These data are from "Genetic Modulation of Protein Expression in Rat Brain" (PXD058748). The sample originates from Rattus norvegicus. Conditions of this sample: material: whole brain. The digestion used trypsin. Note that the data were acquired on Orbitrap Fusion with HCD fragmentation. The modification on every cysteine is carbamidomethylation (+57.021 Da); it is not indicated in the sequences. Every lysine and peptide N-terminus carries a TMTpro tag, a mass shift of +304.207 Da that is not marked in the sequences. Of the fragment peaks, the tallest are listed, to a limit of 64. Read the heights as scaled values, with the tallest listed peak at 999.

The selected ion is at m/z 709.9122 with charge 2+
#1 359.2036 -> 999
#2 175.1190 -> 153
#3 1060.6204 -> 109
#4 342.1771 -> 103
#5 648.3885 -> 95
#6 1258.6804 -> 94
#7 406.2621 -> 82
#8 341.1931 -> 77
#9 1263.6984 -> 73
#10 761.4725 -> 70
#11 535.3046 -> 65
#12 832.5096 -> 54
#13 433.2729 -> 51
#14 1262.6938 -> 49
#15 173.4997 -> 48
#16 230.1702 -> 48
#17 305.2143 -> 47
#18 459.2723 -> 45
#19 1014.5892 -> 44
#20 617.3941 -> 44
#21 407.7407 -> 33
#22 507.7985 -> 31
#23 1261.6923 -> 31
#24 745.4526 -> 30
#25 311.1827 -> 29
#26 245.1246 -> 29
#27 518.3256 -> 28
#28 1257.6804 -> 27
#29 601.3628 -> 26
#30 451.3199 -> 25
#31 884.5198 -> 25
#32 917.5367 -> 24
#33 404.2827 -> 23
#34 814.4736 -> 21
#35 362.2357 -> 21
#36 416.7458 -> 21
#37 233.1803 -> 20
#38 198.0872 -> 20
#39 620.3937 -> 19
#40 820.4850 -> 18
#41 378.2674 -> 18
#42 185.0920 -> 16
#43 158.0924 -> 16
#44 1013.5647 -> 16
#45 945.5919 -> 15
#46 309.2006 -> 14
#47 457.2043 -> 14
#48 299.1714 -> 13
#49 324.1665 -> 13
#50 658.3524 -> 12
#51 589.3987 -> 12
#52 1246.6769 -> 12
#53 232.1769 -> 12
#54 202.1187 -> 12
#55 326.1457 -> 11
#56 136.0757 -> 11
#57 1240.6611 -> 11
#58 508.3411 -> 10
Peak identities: {"y1": 175.1190, "y3": 359.2036, "y6": 658.3524, "y8": 884.5198, "y9": 1013.5647, "b1": 406.2621, "b2": 535.3046, "b3": 648.3885, "b4": 761.4725, "b5": 832.5096, "b6": 945.5919, "b7": 1060.6204, "y1-NH3": 158.0924, "y2-NH3": 245.1246, "y3-H2O": 341.1931, "y3-NH3": 342.1771, "y4-NH3": 457.2043, "a1": 378.2674, "a3": 620.3937, "int. PS": 185.0920, "whole tag": 305.2143}
Interpretation: TELLALDPSR
ID confidence: very high
Chemical formula: C56[13C]7H108N14[15N]2O20; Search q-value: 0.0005; Source protein: Alkaline phosphatase, tissue-nonspecific isozyme (Alpl, P08289); Position in protein: 273-282; Observed mass: 1417.810 Da; Stretches of unproven order: P8-S9